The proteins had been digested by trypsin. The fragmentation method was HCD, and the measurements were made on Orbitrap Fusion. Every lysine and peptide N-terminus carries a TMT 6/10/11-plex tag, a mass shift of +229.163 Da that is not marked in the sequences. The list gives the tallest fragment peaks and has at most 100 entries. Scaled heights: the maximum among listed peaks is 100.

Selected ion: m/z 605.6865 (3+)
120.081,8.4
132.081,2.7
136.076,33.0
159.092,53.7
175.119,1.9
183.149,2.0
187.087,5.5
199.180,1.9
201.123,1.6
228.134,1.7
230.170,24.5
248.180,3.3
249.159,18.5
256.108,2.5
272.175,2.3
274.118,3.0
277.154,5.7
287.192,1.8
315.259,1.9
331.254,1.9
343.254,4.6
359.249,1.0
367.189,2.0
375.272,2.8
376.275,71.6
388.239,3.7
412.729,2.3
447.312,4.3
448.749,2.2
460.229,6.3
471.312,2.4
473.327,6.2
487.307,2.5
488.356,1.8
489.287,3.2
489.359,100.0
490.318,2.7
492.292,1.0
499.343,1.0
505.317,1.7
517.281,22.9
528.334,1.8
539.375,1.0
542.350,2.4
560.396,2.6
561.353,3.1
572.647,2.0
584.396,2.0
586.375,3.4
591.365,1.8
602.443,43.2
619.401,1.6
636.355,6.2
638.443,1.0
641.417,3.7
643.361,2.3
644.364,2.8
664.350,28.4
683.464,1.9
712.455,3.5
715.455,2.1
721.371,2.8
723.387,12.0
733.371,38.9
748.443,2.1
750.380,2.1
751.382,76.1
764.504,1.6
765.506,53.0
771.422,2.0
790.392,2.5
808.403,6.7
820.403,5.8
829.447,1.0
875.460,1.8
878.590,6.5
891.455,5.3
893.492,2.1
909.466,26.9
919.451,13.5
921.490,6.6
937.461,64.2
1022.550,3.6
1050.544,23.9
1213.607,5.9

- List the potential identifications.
  1) GTEFSWIYILK (confidence 99%)

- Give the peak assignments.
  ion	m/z
imm F	120.081
imm Y	136.076
imm W	159.092
tag ion	230.170
internal-IY-CO	249.159
internal-SW-H2O	256.108
internal-SW	274.118
internal-IY	277.154
b1	287.192
y1-NH3	359.249
y1	376.275
b2	388.239
a3	489.287
y2	489.359
b3	517.281
y3	602.443
a4	636.355
b4	664.350
a5	723.387
b5-H2O	733.371
b5	751.382
y4	765.506
y5	878.590
a6	909.466
b6-H2O	919.451
b6	937.461
a7	1022.550
b7	1050.544
b8	1213.607

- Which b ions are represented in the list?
  b1, b2, b3, b4, b5, b6, b7 and b8.

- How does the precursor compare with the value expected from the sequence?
  A theoretical m/z of 605.6867 puts the error at -0.4 ppm.